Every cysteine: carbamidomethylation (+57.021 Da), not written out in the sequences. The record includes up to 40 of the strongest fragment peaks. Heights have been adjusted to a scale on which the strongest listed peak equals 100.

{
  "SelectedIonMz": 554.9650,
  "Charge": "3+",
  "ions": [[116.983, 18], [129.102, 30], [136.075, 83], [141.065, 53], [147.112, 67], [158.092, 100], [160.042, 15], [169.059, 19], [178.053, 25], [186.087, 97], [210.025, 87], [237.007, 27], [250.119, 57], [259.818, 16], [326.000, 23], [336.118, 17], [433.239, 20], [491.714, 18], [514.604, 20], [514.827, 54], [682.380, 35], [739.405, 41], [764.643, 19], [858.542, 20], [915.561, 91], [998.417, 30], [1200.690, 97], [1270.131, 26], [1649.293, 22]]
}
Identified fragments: 147.112 [y1 +K] | 433.239 [y4 +TGQ] | 858.542 [y8] | 915.561 [y9 +G] | 514.827 [y10^2+ +L] | 1200.690 [y12 +GD] | 682.380 [y13^2+ +Y] | 739.405 [y14^2+ +N] | 186.087 [b2 +NA] | 129.102 [y1-H2O] | 169.059 [b2-NH3] | 158.092 [a2] | 336.118 [int YGD] | 136.075 [immonium Y]
Peptide matches:
1) NANYGDLGALKITGQK (confidence 99%)
Modifications: none
Monoisotopic mass: 1661.8737 Da
Precursor mass error: -0.3 ppm
Intensity explained: 63%
Cleavages seen: 8 of 15

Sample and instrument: Derived from Flavobacterium johnsoniae. Conditions of this sample: strain: CJ1827 (streptomycin-resistant derivative of ATCC 17061); material: cell lysate; medium: Casitone Yeast Extract (CYE); extract: anti-GFP co-immunoprecipitation after DSSO cross-linking. Digest: trypsin. The experiment used Q Exactive Plus as its mass spectrometer. These are deconvoluted peaks, so an ion of higher charge, the precursor included, can appear at its 1+ m/z.